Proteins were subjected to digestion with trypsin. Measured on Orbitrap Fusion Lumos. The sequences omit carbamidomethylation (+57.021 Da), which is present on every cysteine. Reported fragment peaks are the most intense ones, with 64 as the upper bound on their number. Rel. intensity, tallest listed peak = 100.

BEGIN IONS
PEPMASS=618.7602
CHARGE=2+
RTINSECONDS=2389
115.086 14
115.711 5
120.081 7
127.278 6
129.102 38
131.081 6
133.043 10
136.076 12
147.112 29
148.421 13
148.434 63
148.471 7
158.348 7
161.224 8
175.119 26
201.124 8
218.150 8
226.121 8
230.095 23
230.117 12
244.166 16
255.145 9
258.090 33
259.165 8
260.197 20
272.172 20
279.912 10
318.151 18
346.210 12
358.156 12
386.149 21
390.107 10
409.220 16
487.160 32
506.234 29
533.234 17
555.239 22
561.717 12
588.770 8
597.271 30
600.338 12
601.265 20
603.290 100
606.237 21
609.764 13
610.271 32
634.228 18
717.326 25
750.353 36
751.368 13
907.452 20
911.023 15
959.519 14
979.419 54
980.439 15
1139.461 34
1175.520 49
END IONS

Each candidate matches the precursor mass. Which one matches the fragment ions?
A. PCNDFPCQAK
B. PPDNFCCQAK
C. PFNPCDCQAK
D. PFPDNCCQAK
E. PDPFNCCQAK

A, PCNDFPCQAK.

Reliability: firm
Peak annotations: y5+ (603.290) | y8+ (979.419) | y1-H2O+ (129.102) | y6+ (750.353) | y9+ (1139.461) | b2+ (258.090) | b4+ (487.160) | y1+ (147.112) | y4+ (506.234) | a2+ (230.095) | PCQ internal (386.149) | b5+ (634.228) | y9-NH3++ (561.717) | y3+ (346.210) | Imm-C(cam) (133.043) | CND internal (390.107) | y2+ (218.150) | y2-NH3+ (201.124) | Imm-F (120.081)